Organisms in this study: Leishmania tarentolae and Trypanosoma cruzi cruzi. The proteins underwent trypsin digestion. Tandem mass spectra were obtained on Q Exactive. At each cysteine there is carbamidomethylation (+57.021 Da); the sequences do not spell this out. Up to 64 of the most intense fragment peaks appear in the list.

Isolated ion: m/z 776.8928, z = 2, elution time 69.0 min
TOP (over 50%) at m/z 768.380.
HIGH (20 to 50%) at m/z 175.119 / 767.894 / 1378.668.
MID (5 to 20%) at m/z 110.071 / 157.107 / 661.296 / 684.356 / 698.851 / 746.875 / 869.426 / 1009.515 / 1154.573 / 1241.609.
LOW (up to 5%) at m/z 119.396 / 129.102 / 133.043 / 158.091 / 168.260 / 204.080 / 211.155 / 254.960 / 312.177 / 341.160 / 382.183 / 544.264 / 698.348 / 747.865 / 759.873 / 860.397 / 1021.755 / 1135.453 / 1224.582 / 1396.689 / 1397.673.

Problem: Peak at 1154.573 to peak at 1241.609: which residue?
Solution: Spacing 87.036 -> serine (S), residue mass 87.032.

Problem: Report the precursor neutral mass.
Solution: 1551.771 Da, where the mass equals 2 times (m/z − 1.00728).

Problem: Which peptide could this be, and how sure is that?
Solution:
1. RVQCPVEWVSHR (near certain)

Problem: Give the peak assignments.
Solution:
110.07 imm H
133.04 imm C(cam)
157.11 y1-H2O
158.09 y1-NH3
175.12 y1
312.18 y2
382.18 y3-NH3
544.26 b4
684.36 y5
698.35 internal-PVEWVS
767.89 precursor-H2O++
768.38 precursor-NH3++
869.43 b7
1009.52 y8
1154.57 b9
1224.58 b10-NH3
1241.61 b10
1378.67 b11
1396.69 y11

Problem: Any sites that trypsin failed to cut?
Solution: 1, C-terminal to R1.

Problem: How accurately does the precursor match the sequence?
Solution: We calculate m/z 776.8937, so the error is -1.2 ppm.

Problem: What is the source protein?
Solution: Uncharacterized protein (C4B63_84g23, A0A2V2UUB6, Trypanosoma cruzi), residues 105 to 116 (not unique: other genes encoding it, 2).

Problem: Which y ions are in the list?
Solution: y1, y2, y5, y8 and y11.